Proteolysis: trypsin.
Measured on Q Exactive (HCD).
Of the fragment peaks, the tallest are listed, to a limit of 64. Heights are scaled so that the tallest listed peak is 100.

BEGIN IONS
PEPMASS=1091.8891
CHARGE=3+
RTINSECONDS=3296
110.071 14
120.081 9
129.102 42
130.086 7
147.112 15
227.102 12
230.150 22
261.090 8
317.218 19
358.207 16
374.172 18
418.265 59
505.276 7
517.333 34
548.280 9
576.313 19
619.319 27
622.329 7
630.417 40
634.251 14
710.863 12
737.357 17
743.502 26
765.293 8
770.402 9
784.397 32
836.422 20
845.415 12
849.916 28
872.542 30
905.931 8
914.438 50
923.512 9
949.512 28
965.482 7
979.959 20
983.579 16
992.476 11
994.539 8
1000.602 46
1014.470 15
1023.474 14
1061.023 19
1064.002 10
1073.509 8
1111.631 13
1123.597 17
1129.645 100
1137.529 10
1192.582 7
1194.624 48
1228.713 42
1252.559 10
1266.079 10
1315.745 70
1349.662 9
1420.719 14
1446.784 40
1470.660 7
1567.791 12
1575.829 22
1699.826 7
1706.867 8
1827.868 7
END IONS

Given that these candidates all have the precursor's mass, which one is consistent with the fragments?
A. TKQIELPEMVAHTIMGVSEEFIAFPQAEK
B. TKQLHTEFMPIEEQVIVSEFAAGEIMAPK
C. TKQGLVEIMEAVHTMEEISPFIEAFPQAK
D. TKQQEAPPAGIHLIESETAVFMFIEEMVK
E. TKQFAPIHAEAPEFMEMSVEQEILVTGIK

E fits best. The number of matched b and y ions is 3 for A, 4 for B, 3 for C, 3 for D and 34 for E.

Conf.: 0.99
Annotation: 110.071 -> imm H, 120.081 -> imm F, 129.102 -> y1-H2O, 130.086 -> y1-NH3, 147.112 -> y1, 227.102 -> internal PE, 230.150 -> b2, 261.090 -> internal ME, 317.218 -> y3, 358.207 -> b3, 374.172 -> internal PEF, 418.265 -> y4, 505.276 -> b4, 517.333 -> y5, 548.280 -> internal PIHAE, 576.313 -> b5, 619.319 -> internal PIHAEA, 630.417 -> y6, 634.251 -> internal PEFME, 710.863 -> b13²⁺, 743.502 -> y7, 765.293 -> internal PEFMEM, 784.397 -> b14²⁺, 849.916 -> b15²⁺, 872.542 -> y8, 905.931 -> b16-NH3²⁺, 914.438 -> b16²⁺, 923.512 -> b8, 979.959 -> b17²⁺, 983.579 -> y9-NH3, 994.539 -> b9, 1000.602 -> y9, 1014.470 -> b18-H2O²⁺, 1023.474 -> b18²⁺, 1064.002 -> b19-H2O²⁺, 1111.631 -> y10-H2O, 1123.597 -> b10, 1129.645 -> y10, 1137.529 -> b20²⁺, 1194.624 -> b11, 1228.713 -> y11, 1266.079 -> b22²⁺, 1315.745 -> y12, 1349.662 -> y24²⁺, 1420.719 -> b13, 1446.784 -> y13, 1567.791 -> b14, 1575.829 -> y14, 1706.867 -> y15, 1827.868 -> b16